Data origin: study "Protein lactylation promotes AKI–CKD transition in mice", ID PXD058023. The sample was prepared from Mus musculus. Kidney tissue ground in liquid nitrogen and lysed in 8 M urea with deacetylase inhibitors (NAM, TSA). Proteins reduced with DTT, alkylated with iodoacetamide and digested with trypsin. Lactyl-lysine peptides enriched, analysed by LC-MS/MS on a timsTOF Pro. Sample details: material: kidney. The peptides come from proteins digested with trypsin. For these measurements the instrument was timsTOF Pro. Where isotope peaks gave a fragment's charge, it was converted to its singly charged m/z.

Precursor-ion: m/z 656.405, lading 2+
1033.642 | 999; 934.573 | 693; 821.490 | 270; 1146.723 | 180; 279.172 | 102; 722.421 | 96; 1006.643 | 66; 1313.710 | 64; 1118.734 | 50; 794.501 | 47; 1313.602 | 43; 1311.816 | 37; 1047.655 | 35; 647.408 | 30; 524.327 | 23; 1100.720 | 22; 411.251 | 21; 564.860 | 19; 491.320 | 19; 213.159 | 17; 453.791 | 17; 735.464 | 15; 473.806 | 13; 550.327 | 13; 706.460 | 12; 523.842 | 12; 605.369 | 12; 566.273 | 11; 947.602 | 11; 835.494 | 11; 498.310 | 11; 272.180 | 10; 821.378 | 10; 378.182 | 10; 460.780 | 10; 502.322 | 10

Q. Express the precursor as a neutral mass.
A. 1310.795 Da. Working: subtract the proton mass 1.00728 from the m/z, then multiply by 2.

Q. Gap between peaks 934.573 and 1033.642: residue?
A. Gap 99.069: valine (V), residue mass 99.068.

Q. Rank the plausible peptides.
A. VTGLHK[+86.0368]VIVLF (confidence 90%)

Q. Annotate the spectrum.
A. b9 = 1033.642, b8 = 934.573, b7 = 821.490, b10 = 1146.723, y2 = 279.172, b6 = 722.421, a10 = 1118.734, prec-H2O++ = 647.408, b7++ = 411.251, b10-H2O++ = 564.860, y4 = 491.320, internal-VI = 213.159

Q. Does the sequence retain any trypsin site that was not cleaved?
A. The peptide contains none.

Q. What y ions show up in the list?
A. y2 and y4.

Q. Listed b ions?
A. b6, b7, b8, b9 and b10.